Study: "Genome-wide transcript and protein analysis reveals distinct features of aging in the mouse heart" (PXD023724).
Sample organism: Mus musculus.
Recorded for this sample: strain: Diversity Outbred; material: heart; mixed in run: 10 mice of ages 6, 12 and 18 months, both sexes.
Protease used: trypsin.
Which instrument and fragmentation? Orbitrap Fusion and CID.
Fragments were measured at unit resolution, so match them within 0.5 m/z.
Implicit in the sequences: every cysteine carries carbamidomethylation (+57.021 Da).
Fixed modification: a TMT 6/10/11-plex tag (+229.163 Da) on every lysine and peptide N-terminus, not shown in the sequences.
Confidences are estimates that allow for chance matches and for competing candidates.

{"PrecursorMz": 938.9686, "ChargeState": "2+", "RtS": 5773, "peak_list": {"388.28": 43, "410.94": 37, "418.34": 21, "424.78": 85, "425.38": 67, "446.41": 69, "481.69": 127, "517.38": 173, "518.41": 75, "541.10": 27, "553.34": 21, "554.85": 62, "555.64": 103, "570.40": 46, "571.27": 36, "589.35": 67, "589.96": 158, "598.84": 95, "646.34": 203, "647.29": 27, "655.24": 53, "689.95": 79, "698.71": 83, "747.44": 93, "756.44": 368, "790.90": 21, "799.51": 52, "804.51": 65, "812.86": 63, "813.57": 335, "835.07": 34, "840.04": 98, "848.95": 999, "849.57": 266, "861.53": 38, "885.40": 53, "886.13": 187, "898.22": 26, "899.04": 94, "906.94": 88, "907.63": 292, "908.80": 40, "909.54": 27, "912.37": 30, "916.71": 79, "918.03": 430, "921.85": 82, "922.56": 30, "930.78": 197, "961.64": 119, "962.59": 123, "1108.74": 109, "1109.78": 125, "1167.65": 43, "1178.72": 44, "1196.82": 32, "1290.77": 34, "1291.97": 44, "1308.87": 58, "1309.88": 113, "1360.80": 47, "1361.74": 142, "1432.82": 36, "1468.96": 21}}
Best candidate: SEAPPHIFSISDNAY
Certainty: 99%
Modifications: only the fixed ones; Chemical formula: C82[13C]4H126N19[15N]O27; Theoretical neutral mass: 1875.9206 Da; Intensity explained: 14%; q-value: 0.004
Annotation: 418.34 -> a2 | 446.41 -> b2 | 481.69 -> b7 2+ | 517.38 -> b3 | 518.41 -> b3 isotope | 698.71 -> b11 2+ | 961.64 -> b7 | 1108.74 -> b8 | 1167.65 -> a9 | 1290.77 -> b10-H2O | 1308.87 -> b10 | 1360.80 -> y12